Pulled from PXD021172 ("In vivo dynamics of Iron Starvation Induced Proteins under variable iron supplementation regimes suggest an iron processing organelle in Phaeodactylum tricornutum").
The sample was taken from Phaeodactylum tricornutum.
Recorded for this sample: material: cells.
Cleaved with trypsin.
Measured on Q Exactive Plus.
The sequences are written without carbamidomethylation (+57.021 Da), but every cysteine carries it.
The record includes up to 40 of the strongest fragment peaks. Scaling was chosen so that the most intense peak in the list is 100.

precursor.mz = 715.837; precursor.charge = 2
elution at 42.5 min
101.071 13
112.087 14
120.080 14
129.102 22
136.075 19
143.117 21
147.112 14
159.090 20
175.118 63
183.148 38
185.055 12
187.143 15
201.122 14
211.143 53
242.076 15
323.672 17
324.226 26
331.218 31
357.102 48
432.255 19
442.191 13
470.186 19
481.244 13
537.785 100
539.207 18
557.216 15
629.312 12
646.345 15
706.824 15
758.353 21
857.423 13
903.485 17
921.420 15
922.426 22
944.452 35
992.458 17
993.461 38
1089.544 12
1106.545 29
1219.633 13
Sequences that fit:
- SN[Ammonia-loss]GDISVEWERR, medium, 75%
- another sequence or form, very low, 25%
Neutral mass: 1429.659 Da
Fragment matches: 112.087 (imm(R-NH3)); 159.090 (imm(W)); 175.118 (y1+); 185.055 (b2+); 201.122 (int IS); 242.076 (b3+); 331.218 (y2+); 357.102 (b4+); 442.191 (a5+); 470.186 (b5+); 481.244 (y7++); 537.785 (y8++); 539.207 (b6-H2O+); 557.216 (b6+); 629.312 (y4-NH3+); 646.345 (y4+); 706.824 (precursor-H2O++); 758.353 (y5-NH3+); 857.423 (y6-NH3+); 944.452 (y7-NH3+)